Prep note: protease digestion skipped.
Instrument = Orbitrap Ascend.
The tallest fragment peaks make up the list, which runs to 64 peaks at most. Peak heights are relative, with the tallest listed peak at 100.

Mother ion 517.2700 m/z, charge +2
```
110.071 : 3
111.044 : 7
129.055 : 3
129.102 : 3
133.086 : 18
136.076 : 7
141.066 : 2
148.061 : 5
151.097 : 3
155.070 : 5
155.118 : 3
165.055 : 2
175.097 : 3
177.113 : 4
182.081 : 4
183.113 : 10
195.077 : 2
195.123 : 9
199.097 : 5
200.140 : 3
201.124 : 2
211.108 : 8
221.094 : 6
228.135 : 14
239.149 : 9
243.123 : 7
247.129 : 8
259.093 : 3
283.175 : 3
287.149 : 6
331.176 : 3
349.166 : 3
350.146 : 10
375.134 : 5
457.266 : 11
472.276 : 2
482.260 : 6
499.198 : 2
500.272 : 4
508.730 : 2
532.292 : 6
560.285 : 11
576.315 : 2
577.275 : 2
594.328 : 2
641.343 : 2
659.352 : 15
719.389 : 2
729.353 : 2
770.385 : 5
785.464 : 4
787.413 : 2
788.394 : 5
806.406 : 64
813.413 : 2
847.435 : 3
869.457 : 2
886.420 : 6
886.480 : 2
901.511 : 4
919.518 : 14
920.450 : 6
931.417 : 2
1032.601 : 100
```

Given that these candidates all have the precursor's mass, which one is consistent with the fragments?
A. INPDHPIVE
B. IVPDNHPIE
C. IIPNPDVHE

Candidate A: INPDHPIVE.

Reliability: 99%
Ions assigned: 110.071: imm. H, 148.061: y1, 200.140: a2, 211.108: b2-NH3, 228.135: b2, 247.129: y2, 350.146: internal PDH, 457.266: y4, 560.285: internal PDHPI, 576.315: y5-H2O, 577.275: b5, 594.328: y5, 659.352: internal PDHPIV, 770.385: b7-NH3, 787.413: b7, 788.394: y7-H2O, 806.406: y7, 869.457: b8-NH3, 886.480: b8, 920.450: y8